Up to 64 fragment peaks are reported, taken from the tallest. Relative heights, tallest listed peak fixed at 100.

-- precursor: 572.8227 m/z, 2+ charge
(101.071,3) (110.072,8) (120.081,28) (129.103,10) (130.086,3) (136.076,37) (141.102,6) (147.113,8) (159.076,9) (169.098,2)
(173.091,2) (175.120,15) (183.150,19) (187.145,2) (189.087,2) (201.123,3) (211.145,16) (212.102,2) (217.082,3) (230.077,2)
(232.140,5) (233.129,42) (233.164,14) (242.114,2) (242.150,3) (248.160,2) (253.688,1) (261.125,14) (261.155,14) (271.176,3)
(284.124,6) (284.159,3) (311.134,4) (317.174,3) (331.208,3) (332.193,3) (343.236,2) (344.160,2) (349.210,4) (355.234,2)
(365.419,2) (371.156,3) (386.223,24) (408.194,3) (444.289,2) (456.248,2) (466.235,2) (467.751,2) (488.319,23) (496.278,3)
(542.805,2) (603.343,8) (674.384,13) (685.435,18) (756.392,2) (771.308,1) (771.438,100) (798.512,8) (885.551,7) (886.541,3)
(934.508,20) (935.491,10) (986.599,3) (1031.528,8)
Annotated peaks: 175.12 y1, 488.32 y4, 603.34 y5, 674.38 y6, 771.44 y7, 386.22 y7++, 934.51 y8, 467.75 y8++, 211.15 b2, 271.18 y2-NH3, 183.15 a2, 141.10 internal-PA-CO, 169.10 internal-PA, 201.12 internal-SI, 233.13 internal-PY-CO, 261.13 internal-PY, 284.12 internal-PAD, 371.16 internal-PADS, 136.08 immonium Y
Potential peptides: {"LPYPADSIIR": "firm"}
Modifications: none | Calculated monoisotopic mass: 1143.6288 Da | Error: +1.8 ppm | Matched intensity: 61% | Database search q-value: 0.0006 | Observed mass: 1143.631 Da
Likely interfering peptide: SATSLIQIVGR, 2+, precursor 572.84. Ions: 159.08 b2, 232.14 y2, 331.21 y3, 685.44 y6, 885.55 y8, 986.60 y9

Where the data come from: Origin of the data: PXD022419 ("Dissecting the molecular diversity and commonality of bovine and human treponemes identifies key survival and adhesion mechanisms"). Experimental condition: organism: Treponema pedis; material: cell pellet. The digesting enzyme was trypsin. MS used: Q Exactive.